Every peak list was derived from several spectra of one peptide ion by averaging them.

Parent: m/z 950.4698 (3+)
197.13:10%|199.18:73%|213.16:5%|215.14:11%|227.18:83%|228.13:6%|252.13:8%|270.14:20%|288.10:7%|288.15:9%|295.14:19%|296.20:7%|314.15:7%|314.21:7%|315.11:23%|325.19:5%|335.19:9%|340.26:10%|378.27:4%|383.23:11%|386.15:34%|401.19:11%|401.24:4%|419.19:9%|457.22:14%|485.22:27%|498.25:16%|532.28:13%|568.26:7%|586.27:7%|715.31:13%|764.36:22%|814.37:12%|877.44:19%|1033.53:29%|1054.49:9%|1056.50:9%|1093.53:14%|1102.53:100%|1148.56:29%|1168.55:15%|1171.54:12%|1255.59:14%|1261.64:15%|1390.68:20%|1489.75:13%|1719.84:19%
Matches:
1) ILLSSMPGC(+58.01)AVTEVEIDGVLHEYSTK: 99%
PTMs: carboxymethylation on C9
Monoisotopic mass: 2848.3874 Da
Intensity explained: 57%
Bonds covered: 15 of 25
Organism: Escherichia coli
Stretches of unproven order: M6-P7, G8-V11, T12-E13, G18-V19, S24-K26
Labelled peaks: y3 +STK at 335.19 | y4 +Y at 498.25 | y5(2+) +E at 314.15 | y6 +H at 764.36 | y7 +L at 877.44 | y9 +GV at 1033.53 | y10 +D at 1148.56 | y11 +I at 1261.64 | y12 +E at 1390.68 | y13 +V at 1489.75 | y15 +TE at 1719.84 | y19(2+) at 1054.49 | y21(2+) +MP at 1168.55 | y23(2+) +SS at 1255.59 | b2 +IL at 227.18 | b3 +L at 340.26 | a2 at 199.18 | internal VL at 213.16 | internal LSS-H2O at 270.14 | internal LSS at 288.15 | internal LLS-H2O at 296.20 | internal LLS at 314.21 | internal LLSS at 401.24 | internal LSSM at 419.19 | internal VEID at 457.22

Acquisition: This sample is of Escherichia coli origin. For these spectra the fragmentation method was HCD.